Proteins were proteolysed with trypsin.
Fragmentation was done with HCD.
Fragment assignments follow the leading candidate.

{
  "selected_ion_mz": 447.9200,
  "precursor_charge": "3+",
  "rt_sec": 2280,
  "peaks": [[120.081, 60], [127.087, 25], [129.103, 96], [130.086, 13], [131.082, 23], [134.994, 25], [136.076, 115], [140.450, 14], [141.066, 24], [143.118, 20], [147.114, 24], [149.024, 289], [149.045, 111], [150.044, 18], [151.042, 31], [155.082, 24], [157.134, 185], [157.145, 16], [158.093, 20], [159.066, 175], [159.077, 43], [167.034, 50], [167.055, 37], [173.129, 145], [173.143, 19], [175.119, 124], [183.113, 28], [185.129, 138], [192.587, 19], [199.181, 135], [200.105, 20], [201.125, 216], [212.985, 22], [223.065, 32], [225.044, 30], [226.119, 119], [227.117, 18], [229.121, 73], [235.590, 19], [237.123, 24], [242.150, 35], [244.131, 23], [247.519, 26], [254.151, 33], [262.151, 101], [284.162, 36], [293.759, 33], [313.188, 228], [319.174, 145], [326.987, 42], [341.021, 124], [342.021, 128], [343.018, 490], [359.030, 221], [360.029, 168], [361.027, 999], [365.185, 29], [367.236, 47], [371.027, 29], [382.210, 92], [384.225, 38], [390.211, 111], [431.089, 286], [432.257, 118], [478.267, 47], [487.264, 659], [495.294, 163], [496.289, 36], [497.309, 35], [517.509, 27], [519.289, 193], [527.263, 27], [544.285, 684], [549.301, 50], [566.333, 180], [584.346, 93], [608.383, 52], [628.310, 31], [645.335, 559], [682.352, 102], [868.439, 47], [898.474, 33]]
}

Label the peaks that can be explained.
157.134 -> a2+, 158.093 -> y1-NH3+, 175.119 -> y1+, 185.129 -> b2+, 262.151 -> y2+, 313.188 -> b3+, 384.225 -> internal-AQLA, 390.211 -> y3+, 487.264 -> y4+, 497.309 -> b5+, 527.263 -> y5-NH3+, 544.285 -> y5+, 566.333 -> b6-H2O+, 584.346 -> b6+, 628.310 -> y6-NH3+, 645.335 -> y6+, 898.474 -> y9-H2O+

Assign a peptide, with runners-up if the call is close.
IAQLASITGPQSR
ID confidence: 99%

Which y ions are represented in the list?
y1, y2, y3, y4, y5 and y6.

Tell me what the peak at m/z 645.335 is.
m/z 645.335, ion y6+, the last 6 residues (TGPQSR), charge 1+.

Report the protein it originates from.
E1A-binding protein p400 (EP400, Q96L91), residues 1606 to 1618.

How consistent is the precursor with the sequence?
Computed m/z 447.9210, giving -2.3 ppm error.